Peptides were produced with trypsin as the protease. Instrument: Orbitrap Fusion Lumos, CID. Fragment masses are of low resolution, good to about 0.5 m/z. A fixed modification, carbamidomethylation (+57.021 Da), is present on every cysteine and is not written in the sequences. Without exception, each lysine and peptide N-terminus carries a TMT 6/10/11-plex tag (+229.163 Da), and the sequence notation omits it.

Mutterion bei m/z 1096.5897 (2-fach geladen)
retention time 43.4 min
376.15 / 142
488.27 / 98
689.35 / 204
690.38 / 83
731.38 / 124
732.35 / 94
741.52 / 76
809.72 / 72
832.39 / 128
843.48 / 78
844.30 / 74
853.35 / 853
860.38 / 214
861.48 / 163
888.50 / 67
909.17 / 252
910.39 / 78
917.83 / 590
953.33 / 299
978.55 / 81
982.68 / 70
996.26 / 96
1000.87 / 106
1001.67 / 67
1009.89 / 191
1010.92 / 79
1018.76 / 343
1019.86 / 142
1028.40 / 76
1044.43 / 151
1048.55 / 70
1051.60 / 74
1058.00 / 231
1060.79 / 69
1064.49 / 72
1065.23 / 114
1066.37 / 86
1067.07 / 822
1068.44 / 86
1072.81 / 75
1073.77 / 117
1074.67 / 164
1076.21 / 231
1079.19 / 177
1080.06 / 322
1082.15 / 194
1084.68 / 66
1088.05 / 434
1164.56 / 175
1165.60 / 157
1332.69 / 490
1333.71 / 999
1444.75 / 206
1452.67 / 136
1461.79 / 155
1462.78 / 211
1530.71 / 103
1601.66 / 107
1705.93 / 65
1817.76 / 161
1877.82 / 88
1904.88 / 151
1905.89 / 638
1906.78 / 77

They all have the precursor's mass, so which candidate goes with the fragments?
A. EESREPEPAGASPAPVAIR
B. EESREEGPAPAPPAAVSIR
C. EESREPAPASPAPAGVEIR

It is C, EESREPAPASPAPAGVEIR.

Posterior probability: 99%
Explained peaks: {"741.52": "y7", "996.26": "y10 +SPA", "1164.56": "y12 +PA", "1332.69": "y14 +PA", "1461.79": "y15 +E", "809.72": "y16^2+ +R", "853.35": "y17^2+ +S", "917.83": "y18^2+ +E", "488.27": "b2 +EE", "731.38": "b4 +SR", "860.38": "b5 +E", "1028.40": "b7 +PA", "888.50": "b16^2+", "1904.88": "b17 +E", "978.55": "y10-H2O", "1444.75": "y15-NH3", "843.48": "b5-NH3", "1530.71": "b13-H2O", "1601.66": "b14-H2O", "832.39": "a5", "1165.60": "y12 iso1"}